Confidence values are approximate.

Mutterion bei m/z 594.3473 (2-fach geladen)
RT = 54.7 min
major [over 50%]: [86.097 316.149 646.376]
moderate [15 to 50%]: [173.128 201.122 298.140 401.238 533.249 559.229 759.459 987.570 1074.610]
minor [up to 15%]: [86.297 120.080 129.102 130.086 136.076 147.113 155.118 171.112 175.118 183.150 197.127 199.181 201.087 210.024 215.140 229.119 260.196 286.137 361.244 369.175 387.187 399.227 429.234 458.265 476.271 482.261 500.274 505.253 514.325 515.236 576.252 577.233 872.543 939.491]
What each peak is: 147.113 y1 +K | 260.196 y2 +I | 361.244 y3 +T | 476.271 y4 +D | 646.376 y6 +GL | 759.459 y7 +I | 872.543 y8 +L | 987.570 y9 +D | 1074.610 y10 +S | 201.122 b2 +LS | 316.149 b3 +D | 429.234 b4 +L | 129.102 y1-18 | 130.086 y1-17 | 298.140 b3-18 | 173.128 a2 | 401.238 a4 | 171.112 internal-IG | 197.127 internal-TI-18 | 215.140 internal-TI | 229.119 internal-DL | 286.137 internal-GLD | 387.187 internal-GLDT | 86.097 imm. L/I
Call: LSDLIGLDTIK, 99%
Modified residues: none; Elemental formula: C53H94N12O18; Calculated mass: 1186.6809 Da; Mass error: -0.7 ppm; Explained intensity: 76%; Backbone bonds with an ion: 9 of 10; Protein match: 3-hydroxybutyryl-CoA dehydrogenase (RAM_46290, A0A9R0P7E9); Organism: Amycolatopsis mediterranei; Order not shown by the fragments: G6-L7

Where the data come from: Sample origin: Amycolatopsis mediterranei S699. Sample conditions: material: cells. Peptides were produced with trypsin as the protease. The mass spectrometer was Q Exactive.